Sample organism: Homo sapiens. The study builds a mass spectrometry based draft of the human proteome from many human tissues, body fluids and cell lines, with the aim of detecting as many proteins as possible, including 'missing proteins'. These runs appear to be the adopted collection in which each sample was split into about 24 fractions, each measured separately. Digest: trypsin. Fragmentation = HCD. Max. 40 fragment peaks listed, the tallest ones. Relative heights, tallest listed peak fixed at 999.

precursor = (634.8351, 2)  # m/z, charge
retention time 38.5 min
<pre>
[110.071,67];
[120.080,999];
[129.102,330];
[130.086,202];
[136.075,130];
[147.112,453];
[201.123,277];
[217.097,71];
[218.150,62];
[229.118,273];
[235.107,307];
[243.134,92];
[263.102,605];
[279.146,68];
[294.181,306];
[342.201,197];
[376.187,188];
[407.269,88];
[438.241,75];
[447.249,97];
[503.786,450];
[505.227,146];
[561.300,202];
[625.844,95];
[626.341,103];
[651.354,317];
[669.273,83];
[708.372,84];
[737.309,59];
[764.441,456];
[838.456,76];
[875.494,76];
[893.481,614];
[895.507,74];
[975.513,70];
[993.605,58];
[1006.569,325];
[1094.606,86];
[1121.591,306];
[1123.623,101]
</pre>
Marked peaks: 147.11 [y1 +K], 294.18 [y2 +F], 651.35 [y6], 764.44 [y7 +I], 893.48 [y8 +E], 447.25 [y8(2+)], 1006.57 [y9 +I], 503.79 [y9(2+)], 1121.59 [y10 +D], 561.30 [y10(2+)], 263.10 [b2 +FD], 376.19 [b3 +I], 505.23 [b4 +E], 129.10 [y1-H2O], 130.09 [y1-NH3], 235.11 [a2], 201.12 [DI-CO internal], 229.12 [DI internal], 243.13 [IE internal], 120.08 [imm F]
Top candidate: FDIEIGRGSFK, probability 70%; else FDIELGRGSFK, probability 30%
Leucine and isoleucine cannot be told apart here.
Neutral mass: 1267.656 Da